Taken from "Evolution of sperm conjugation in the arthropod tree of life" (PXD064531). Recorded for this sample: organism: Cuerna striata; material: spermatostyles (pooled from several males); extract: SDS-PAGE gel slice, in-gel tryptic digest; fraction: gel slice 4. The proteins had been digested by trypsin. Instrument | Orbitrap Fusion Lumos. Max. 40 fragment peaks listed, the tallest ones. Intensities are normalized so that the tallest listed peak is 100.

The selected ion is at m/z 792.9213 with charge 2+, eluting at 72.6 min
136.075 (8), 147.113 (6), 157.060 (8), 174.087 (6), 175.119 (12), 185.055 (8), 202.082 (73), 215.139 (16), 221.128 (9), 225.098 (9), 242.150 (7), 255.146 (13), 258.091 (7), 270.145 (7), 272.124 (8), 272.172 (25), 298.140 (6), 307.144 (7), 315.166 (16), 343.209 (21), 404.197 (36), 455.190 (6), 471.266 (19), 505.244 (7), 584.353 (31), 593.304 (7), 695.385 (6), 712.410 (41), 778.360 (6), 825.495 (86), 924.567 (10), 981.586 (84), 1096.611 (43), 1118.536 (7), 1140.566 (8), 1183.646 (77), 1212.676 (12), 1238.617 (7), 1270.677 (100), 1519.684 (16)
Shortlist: {"SNLSSDGVLQLQAPR": "almost certain, 99%"}
Modifications: none; Error: +0.8 ppm; Explained intensity: 79%; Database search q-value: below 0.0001; Observed mass: 1583.828 Da
Peaks accounted for: 175.119 [y1], 272.172 [y2], 343.209 [y3], 471.266 [y4], 584.353 [y5], 712.410 [y6], 825.495 [y7], 924.567 [y8], 981.586 [y9], 1096.611 [y10], 1183.646 [y11], 1270.677 [y12], 202.082 [b2], 315.166 [b3], 255.146 [y2-NH3], 695.385 [y6-NH3], 185.055 [b2-NH3], 298.140 [b3-NH3], 174.087 [a2], 242.150 [int. LQ], 272.124 [int. DGV]